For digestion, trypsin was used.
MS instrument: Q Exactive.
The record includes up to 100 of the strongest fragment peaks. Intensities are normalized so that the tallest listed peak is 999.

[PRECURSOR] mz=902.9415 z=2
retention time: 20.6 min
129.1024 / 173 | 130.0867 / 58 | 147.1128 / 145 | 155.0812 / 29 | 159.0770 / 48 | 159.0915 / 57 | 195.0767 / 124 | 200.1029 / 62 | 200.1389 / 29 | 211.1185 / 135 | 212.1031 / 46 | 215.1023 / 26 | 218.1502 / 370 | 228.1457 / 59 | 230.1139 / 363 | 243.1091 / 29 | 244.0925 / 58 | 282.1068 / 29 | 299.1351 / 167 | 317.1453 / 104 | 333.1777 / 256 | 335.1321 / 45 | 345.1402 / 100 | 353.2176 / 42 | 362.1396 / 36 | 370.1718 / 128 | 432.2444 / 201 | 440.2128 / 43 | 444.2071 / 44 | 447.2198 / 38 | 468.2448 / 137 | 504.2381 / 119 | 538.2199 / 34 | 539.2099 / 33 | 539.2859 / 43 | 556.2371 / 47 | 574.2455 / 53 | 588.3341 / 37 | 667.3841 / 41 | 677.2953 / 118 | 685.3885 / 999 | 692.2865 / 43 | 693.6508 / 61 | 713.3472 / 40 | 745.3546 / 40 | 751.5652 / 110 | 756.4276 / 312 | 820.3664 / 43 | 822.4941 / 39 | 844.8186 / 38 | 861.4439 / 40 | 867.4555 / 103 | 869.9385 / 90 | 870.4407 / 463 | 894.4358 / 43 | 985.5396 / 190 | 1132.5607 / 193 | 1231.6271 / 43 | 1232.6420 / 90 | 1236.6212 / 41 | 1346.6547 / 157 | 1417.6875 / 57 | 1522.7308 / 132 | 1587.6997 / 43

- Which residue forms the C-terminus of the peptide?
  Residue: lysine (K).

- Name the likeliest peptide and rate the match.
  {"TQSAADVM(ox)TQAPGVVDAK": "secure"}

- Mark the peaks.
  129.1024,y1-H2O
130.0867,y1-NH3
147.1128,y1
155.0812,internal-PG
159.0770,internal-SA
200.1029,internal-QA
200.1389,y2-H2O
212.1031,b2-H2O
215.1023,internal-DV
218.1502,y2
230.1139,b2
299.1351,b3-H2O
317.1453,b3
333.1777,y3
345.1402,internal-SAAD
353.2176,internal-PGVV
362.1396,internal-DVM(ox)
370.1718,b4-H2O
432.2444,y4
468.2448,internal-PGVVD
539.2859,internal-PGVVDA
556.2371,b6-H2O
574.2455,b6
588.3341,y6
667.3841,y7-H2O
685.3885,y7
756.4276,y8
867.4555,y9-NH3
894.4358,precursor-NH3(2+)
985.5396,y10
1132.5607,y11
1231.6271,y12
1346.6547,y13
1417.6875,y14